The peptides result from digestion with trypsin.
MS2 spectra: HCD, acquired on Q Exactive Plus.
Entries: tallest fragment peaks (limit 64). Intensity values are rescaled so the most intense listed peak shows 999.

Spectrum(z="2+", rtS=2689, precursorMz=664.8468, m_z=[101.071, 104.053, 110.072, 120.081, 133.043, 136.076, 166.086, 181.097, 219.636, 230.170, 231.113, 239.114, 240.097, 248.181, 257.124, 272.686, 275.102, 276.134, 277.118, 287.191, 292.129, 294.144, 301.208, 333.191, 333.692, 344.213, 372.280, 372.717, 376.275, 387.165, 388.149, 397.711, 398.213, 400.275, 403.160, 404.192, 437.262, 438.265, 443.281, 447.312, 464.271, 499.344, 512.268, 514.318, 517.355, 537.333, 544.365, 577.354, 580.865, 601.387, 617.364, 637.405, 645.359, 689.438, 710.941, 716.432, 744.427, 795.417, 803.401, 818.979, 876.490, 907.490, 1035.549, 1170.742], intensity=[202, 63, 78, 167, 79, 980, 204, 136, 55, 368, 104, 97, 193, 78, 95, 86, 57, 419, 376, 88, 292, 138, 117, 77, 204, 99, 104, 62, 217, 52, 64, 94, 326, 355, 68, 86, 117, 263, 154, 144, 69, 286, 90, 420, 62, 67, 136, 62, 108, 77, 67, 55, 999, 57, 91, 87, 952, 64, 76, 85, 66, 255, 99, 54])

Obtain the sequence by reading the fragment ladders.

The 2+ precursor at m/z 664.8468 corresponds to a neutral mass of 1327.679 Da.

From the N-terminus, the b series, with one proton (1.007) as its origin:
b1 344.213: +343.206 = N with the terminal +229.16
b2 443.281: +99.068 = V
b3 514.318: +71.037 = A
b4 645.359: +131.041 = M
b5 744.427: +99.068 = V
b6 907.490: +163.063 = Y
b7 1035.549: +128.059 = Q
What remains between the final b ion and the whole peptide (MH+, less water)? 275.13 = a gap that could be F + Q

What the steps support is (tmt)-NVAMVYQ<275.13>; they leave the rest open.

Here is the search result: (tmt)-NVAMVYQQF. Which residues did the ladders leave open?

QF weighs 275.127, for the gap of 275.13.
The whole peptide comes to 1327.680 Da, against 1327.679 measured.

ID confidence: firm, 99%
Identified fragments: 166.086 (y1), 294.144 (y2), 344.213 (b1), 443.281 (b2), 514.318 (b3), 645.359 (b4), 744.427 (b5), 907.490 (b6), 1035.549 (b7), 276.134 (y2-H2O), 277.118 (y2-NH3), 404.192 (y3-H2O), 617.364 (a4), 716.432 (a5), 257.124 (QQ internal), 292.129 (YQ internal), 101.071 (Q immonium), 104.053 (M immonium), 120.081 (F immonium), 136.076 (Y immonium), 230.170 (intact tag)